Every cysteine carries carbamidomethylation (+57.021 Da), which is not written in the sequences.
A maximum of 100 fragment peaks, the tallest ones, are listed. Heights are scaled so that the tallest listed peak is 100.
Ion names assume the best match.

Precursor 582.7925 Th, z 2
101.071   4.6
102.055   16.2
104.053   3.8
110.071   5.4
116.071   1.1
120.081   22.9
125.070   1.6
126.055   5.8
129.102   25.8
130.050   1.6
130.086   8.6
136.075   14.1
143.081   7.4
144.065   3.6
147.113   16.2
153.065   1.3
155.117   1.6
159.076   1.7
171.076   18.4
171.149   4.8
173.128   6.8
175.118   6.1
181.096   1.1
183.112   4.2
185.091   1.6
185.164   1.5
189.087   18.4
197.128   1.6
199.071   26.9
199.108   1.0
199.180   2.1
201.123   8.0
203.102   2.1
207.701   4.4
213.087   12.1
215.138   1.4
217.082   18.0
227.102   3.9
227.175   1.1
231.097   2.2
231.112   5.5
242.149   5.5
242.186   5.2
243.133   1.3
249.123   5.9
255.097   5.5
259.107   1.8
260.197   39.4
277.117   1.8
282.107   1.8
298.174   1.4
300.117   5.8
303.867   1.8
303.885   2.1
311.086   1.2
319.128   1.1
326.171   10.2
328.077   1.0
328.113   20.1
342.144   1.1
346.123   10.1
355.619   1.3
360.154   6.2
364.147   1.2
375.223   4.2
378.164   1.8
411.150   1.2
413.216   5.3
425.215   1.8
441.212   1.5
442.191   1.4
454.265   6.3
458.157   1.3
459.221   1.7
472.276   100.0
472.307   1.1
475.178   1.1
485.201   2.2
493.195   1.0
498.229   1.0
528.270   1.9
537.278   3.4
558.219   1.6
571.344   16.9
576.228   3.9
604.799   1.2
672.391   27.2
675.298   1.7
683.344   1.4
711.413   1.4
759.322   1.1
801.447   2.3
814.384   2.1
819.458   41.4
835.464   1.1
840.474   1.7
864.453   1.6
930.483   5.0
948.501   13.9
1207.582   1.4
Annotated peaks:
147.11	y1 +K
260.20	y2 +L
375.22	y3 +D
472.28	y4 +P
571.34	y5 +V
672.39	y6 +T
819.46	y7 +F
948.50	y8 +E
217.08	b2 +N[+0.9840]T
346.12	b3 +E
493.20	b4 +F
129.10	y1-H2O
130.09	y1-NH3
242.19	y2-H2O
454.27	y4-H2O
801.45	y7-H2O
930.48	y8-H2O
199.07	b2-H2O
328.11	b3-H2O
475.18	b4-H2O
576.23	b5-H2O
675.30	b6-H2O
189.09	a2
173.13	int. TV-CO
183.11	int. TV-H2O
185.09	int. PD-CO
197.13	int. VP
201.12	int. TV
203.10	int. TE-CO
213.09	int. PD
231.10	int. TE
231.11	int. FT-H2O
249.12	int. FT
259.11	int. EF-H2O
277.12	int. EF
298.17	int. TVP
326.17	int. PDL
360.15	int. TEF-H2O
378.16	int. TEF
102.06	immonium E
120.08	immonium F
Peptide candidates: {"N[+0.9840]TEFTVPDLK": 0.99}
Chemical formula: C52H81N11O19; Calculated monoisotopic mass: 1163.5710 Da; Precursor error: -0.5 ppm; Intensity explained: 76%; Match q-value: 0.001; Species: Homo sapiens; Observed mass: 1163.570 Da; Residues the ladder does not order: N1-T2

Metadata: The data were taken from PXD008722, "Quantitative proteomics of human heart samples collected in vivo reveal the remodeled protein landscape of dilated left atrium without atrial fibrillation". The sample comes from Homo sapiens. Recorded for this sample: material: right atrium biopsy; clinical group: mitral valve regurgitation; fraction: 3. For digestion, trypsin was used. The peptide ions were fragmented by HCD; the mass spectrometer was Q Exactive.